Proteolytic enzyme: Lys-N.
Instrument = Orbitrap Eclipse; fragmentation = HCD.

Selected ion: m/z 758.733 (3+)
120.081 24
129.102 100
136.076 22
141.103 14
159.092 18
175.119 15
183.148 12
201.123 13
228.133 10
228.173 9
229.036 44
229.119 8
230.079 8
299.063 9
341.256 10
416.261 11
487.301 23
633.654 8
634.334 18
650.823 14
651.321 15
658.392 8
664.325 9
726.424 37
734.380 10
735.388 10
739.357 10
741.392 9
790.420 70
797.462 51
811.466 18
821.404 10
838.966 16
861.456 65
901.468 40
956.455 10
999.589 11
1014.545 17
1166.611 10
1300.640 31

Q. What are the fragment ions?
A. 175.119: y1 +R | 416.261: y3 +LQ | 487.301: y4 +A | 634.334: y5 +M(+15.99) | 790.420: y7 +GV | 861.456: y8 +A | 228.173: b2 +KV | 341.256: b3 +I | 901.468: b8 | 1014.545: b9 +L | 1300.640: b12 +GND | 650.823: b12^2 | 726.424: y7-CH4SO | 797.462: y8-CH4SO | 734.380: b14-NH3^2 | 228.133: internal AGV | 651.321: b12^2 13C

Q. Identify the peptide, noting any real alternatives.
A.
- KVIESTQDLGNDLAGVM(+15.99)ALQR	0.99

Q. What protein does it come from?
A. Spectrin beta chain, non-erythrocytic 1 (SPTBN1, Q01082), residues 976 to 996.